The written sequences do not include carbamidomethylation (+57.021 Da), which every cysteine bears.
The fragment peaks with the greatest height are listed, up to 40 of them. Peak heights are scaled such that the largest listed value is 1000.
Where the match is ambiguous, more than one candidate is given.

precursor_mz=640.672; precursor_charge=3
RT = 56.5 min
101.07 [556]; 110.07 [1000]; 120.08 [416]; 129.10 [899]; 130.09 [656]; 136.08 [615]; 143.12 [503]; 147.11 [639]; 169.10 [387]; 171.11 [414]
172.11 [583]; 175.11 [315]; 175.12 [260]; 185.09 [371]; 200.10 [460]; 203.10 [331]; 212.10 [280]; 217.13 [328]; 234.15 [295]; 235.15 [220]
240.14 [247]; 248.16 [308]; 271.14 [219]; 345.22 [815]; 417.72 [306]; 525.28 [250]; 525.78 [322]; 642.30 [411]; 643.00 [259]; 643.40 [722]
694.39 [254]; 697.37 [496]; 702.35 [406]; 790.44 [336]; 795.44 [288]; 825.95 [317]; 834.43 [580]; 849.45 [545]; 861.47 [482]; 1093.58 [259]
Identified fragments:
imm Q	101.07
imm H	110.07
y1-H2O	129.10
y1-NH3	130.09
y1	147.11
a2	175.11
b2-H2O	185.09
b2	203.10
y2	248.16
AAQ internal	271.14
y3	345.22
First choice: TTNPALAAAQASHNNIPTK
Estimated probability: 0.60
Measured neutral mass: 1918.994 Da

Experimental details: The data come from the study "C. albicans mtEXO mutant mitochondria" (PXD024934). Organism of origin: Candida albicans. Sample details: material: isolated mitochondria; extract: FASP trypsin digest. The protein sample was treated with trypsin for digestion. Note that the data were acquired on LTQ Orbitrap Elite with HCD fragmentation.